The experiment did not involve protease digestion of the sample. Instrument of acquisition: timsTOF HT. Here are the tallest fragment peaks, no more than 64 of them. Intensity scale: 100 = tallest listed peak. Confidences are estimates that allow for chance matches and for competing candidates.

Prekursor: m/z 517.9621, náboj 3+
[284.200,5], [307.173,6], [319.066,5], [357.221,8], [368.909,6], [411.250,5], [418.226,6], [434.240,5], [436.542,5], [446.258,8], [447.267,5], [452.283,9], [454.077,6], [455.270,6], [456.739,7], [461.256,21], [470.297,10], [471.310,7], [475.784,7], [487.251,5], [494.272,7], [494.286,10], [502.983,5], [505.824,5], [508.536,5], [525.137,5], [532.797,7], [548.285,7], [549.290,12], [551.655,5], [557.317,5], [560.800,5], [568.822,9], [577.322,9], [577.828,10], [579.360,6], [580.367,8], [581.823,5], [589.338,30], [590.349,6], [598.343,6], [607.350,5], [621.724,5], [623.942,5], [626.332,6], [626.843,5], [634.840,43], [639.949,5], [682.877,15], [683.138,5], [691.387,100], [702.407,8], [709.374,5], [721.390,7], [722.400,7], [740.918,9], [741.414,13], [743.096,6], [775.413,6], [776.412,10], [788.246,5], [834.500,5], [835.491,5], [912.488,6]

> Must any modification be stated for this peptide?
No modifications to list.

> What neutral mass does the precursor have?
In daltons, 1550.864, from (m/z − 1.00728) × 3.

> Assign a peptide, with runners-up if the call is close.
AVLDKLHNLNTKW [0.99]

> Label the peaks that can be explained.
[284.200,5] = b3, [307.173,6] = n/a, [319.066,5] = n/a, [357.221,8] = n/a, [368.909,6] = n/a, [411.250,5] = n/a, [418.226,6] = n/a, [434.240,5] = y3, [436.542,5] = n/a, [446.258,8] = b8++, [447.267,5] = n/a, [452.283,9] = n/a, [454.077,6] = n/a, [455.270,6] = n/a, [456.739,7] = y7++, [461.256,21] = y11+++, [470.297,10] = int LDKL, [471.310,7] = n/a, [475.784,7] = n/a, [487.251,5] = n/a, [494.272,7] = int DKLH, [494.286,10] = b9-NH3++, [502.983,5] = n/a, [505.824,5] = n/a, [508.536,5] = n/a, [525.137,5] = n/a, [532.797,7] = n/a, [548.285,7] = y4, [549.290,12] = n/a, [551.655,5] = n/a, [557.317,5] = n/a, [560.800,5] = n/a, [568.822,9] = y9-NH3++, [577.322,9] = y9++, [577.828,10] = y9++ isotope, [579.360,6] = n/a, [580.367,8] = n/a, [581.823,5] = n/a, [589.338,30] = n/a, [590.349,6] = n/a, [598.343,6] = n/a, [607.350,5] = n/a, [621.724,5] = n/a, [623.942,5] = n/a, [626.332,6] = y10-NH3++, [626.843,5] = n/a, [634.840,43] = y10++, [639.949,5] = n/a, [682.877,15] = y11-NH3++, [683.138,5] = n/a, [691.387,100] = y11++, [702.407,8] = n/a, [709.374,5] = n/a, [721.390,7] = n/a, [722.400,7] = n/a, [740.918,9] = y12++, [741.414,13] = y12++ isotope, [743.096,6] = n/a, [775.413,6] = y6, [776.412,10] = n/a, [788.246,5] = n/a, [834.500,5] = n/a, [835.491,5] = n/a, [912.488,6] = n/a